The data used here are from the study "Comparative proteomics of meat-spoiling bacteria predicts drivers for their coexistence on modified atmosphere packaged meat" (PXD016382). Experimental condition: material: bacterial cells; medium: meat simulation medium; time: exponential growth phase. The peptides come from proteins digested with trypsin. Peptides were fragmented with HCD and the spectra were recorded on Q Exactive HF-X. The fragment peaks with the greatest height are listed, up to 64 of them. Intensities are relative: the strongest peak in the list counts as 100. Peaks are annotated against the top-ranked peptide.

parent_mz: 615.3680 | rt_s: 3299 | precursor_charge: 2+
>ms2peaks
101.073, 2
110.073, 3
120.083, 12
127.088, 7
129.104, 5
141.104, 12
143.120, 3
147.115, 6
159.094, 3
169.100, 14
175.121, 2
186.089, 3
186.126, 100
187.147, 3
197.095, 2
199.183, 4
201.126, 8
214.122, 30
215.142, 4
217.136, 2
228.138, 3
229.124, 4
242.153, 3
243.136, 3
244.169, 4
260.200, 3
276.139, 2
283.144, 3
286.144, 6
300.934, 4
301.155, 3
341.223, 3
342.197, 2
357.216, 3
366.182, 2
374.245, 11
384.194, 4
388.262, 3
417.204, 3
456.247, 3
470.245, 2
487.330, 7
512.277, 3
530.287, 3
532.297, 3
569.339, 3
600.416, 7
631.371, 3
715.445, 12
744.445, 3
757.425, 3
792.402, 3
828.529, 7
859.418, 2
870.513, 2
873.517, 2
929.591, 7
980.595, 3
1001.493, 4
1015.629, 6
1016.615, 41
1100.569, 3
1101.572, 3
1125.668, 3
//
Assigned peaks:
mz,ion
129.104,y1-H2O
147.115,y1
186.126,a2
187.147,int TI-CO
197.095,b2-NH3
201.126,int IN[+0.9840]-CO
214.122,b2
215.142,int TI
228.138,int LN
229.124,int IN[+0.9840]
260.200,y2
283.144,b3-H2O
301.155,b3
341.223,int LLN
357.216,y3-NH3
374.245,y3
384.194,b4-H2O
417.204,int STIN[+0.9840]
487.330,y4
600.416,y5
715.445,y6
828.529,y7
1016.615,y9
Plausible peptides:
  NVSTIN[+0.9840]LLNIK | 0.99
Mods: deamidation on N6; Elemental formula: C54H96N14O18; Mass error: +15.2 ppm; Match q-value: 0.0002; Precursor neutral mass: 1228.721 Da